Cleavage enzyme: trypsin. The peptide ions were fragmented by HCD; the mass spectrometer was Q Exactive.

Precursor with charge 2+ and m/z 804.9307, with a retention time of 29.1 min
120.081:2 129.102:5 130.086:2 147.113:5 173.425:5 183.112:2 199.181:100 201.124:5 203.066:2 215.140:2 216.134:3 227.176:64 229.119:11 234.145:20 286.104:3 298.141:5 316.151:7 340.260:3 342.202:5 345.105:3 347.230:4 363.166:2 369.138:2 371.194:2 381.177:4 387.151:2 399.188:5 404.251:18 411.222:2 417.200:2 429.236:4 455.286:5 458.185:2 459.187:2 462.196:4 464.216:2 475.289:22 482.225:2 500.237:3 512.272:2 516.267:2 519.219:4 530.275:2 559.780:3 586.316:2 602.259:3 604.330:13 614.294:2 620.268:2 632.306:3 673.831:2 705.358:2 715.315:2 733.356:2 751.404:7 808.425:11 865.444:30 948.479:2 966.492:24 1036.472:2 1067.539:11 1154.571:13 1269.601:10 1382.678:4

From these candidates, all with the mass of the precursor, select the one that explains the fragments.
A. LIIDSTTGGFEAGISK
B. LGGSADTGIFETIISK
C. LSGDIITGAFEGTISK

A; LIIDSTTGGFEAGISK.

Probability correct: 0.99
Peak identities: {"120.081": "imm. F", "129.102": "y1-H2O", "130.086": "y1-NH3", "147.113": "y1", "183.112": "IS-H2O internal", "199.181": "a2", "201.124": "IS internal", "203.066": "DS internal", "216.134": "y2-H2O", "227.176": "b2", "229.119": "ID internal", "234.145": "y2", "298.141": "IDS-H2O internal", "316.151": "IDS internal", "340.260": "b3", "342.202": "IID internal", "347.230": "y3", "363.166": "TGGF internal", "371.194": "EAGI internal", "404.251": "y4", "417.200": "IDST internal", "429.236": "IIDS internal", "455.286": "b4", "475.289": "y5", "586.316": "y6-H2O", "604.330": "y6", "751.404": "y7", "808.425": "y8", "865.444": "y9", "948.479": "y10-H2O", "966.492": "y10", "1067.539": "y11", "1154.571": "y12", "1269.601": "y13", "1382.678": "y14"}